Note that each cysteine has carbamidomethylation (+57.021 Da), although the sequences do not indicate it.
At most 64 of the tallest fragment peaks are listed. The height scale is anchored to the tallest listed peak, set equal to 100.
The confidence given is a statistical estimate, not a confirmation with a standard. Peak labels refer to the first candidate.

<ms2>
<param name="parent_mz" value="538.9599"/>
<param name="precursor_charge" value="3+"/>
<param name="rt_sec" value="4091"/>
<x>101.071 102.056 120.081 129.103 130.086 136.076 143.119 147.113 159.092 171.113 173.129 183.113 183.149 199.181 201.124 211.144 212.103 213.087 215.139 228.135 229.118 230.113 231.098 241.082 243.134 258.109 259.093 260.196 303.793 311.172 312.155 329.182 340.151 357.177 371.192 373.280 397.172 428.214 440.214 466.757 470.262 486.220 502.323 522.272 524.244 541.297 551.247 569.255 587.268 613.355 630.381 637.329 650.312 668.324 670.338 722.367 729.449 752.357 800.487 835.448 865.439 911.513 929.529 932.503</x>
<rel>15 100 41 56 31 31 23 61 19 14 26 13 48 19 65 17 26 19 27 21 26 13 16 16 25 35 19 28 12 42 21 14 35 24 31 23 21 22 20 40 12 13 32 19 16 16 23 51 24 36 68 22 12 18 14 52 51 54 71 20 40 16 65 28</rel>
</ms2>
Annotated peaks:
| m/z | ion |
|---|---|
| 102.056 | a1 |
| 800.487 | y7 |
| 630.381 | y5 |
| 201.124 | int TV |
| 929.529 | y8 |
| 147.113 | y1 |
| 129.103 | y1-H2O |
| 569.255 | b6-H2O |
| 729.449 | y6 |
| 613.355 | y5-NH3 |
| 258.109 | int QE |
| 340.151 | b3-H2O |
| 502.323 | y4 |
| 371.192 | int QEL |
| 130.086 | y1-NH3 |
| 260.196 | y2 |
| 215.139 | int EL-CO |
| 229.118 | int EV |
| 212.103 | int GAT-H2O |
| 173.129 | int TV-CO |
| 243.134 | int EL |
| 587.268 | b6 |
| 357.177 | int VQE |
| 143.119 | int AV-CO |
| 373.280 | y3 |
| 428.214 | int EAVQ |
| 228.135 | int VQ |
| 397.172 | b4-H2O |
| 259.093 | b2 |
| 668.324 | b7-H2O |
| 231.098 | a2 |
| 911.513 | y8-H2O |
| 241.082 | b2-H2O |
| 101.071 | Q immonium |
| 329.182 | int VGAT |
| 171.113 | int AV |
| 230.113 | int GAT |
| 183.113 | int TV-H2O |
| 486.220 | b5 |
| 470.262 | int VQEL |
Best match: EEVGATVEAVQELIK
Estimated confidence: confident
Mods: none | Chemical formula: C70H119N17O26 | Precursor error: +4.1 ppm | Share of listed intensity explained: 67% | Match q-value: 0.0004 | Protein: Spectrin beta chain (LOC116290061, A0A6P8HCV3)

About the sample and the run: The sample derives from Actinia fragacea. The sample: extract: SDT buffer protein extract, trypsin digest. The protein sample was treated with trypsin for digestion. MS/MS on Q Exactive HF, fragmentation by HCD.